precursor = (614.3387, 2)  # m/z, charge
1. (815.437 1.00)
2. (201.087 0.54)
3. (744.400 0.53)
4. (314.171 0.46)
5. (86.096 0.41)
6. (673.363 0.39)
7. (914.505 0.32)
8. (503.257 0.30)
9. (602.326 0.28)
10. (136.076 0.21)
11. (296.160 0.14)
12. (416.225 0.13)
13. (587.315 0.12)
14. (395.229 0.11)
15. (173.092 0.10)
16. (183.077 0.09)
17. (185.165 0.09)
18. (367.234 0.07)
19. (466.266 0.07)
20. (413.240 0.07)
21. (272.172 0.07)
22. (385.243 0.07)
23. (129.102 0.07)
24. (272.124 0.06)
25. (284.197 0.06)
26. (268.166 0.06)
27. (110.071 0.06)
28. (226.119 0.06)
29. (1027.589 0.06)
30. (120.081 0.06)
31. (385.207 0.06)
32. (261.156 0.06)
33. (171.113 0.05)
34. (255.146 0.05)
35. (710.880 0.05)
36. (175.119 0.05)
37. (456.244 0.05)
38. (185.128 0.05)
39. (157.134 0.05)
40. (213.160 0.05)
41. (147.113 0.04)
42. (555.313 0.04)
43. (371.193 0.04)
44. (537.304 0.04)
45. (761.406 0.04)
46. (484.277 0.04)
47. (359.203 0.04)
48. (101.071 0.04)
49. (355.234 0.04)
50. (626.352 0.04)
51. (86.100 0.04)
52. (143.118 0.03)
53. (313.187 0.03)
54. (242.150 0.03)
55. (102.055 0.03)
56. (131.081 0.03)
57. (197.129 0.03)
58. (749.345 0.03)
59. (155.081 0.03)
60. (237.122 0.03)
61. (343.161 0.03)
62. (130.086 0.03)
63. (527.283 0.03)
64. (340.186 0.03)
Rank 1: EALVAAAVSGSPR
P(correct): 0.99
Mass error: +0.8 ppm
Matched intensity: 81%
Bond coverage: 11 of 12
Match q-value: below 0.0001
Protein match: Dihydroorotase (pyrC, Q0KEE2)
Location: 230-242
Observed mass: 1226.663 Da
Annotation: immonium L/I = 86.10 | a1+ = 102.06 | internal-VA-CO = 143.12 | internal-AL-CO = 157.13 | internal-VA = 171.11 | a2+ = 173.09 | y1+ = 175.12 | b2-H2O+ = 183.08 | internal-AL = 185.13 | internal-LV-CO = 185.17 | b2+ = 201.09 | internal-LV = 213.16 | internal-VAA = 242.15 | y2-NH3+ = 255.15 | y2+ = 272.17 | internal-ALV = 284.20 | b3-H2O+ = 296.16 | internal-VAAA = 313.19 | b3+ = 314.17 | internal-ALVA = 355.23 | y3+ = 359.20 | a4+ = 385.24 | b4-H2O+ = 395.23 | b4+ = 413.24 | y4+ = 416.23 | b5-H2O+ = 466.27 | b5+ = 484.28 | y5+ = 503.26 | b6-H2O+ = 537.30 | b6+ = 555.31 | y6+ = 602.33 | b7+ = 626.35 | y7+ = 673.36 | y8+ = 744.40 | y9+ = 815.44 | y10+ = 914.51 | y11+ = 1027.59

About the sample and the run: Species sampled: Cupriavidus necator H16. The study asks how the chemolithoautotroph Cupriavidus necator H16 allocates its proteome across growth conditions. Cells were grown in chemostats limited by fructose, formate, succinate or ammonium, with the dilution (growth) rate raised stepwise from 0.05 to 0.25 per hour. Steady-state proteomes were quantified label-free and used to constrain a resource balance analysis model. Sample conditions: strain: H16 (DSM 428); genome: GCA_000009285.2; material: whole cells; setting: chemostat steady state; medium: minimal medium, ammonium limitation (fructose carbon source); dilution rate: 0.25 per hour. The digest was prepared with trypsin. Recorded with HCD fragmentation (instrument: Q Exactive HF).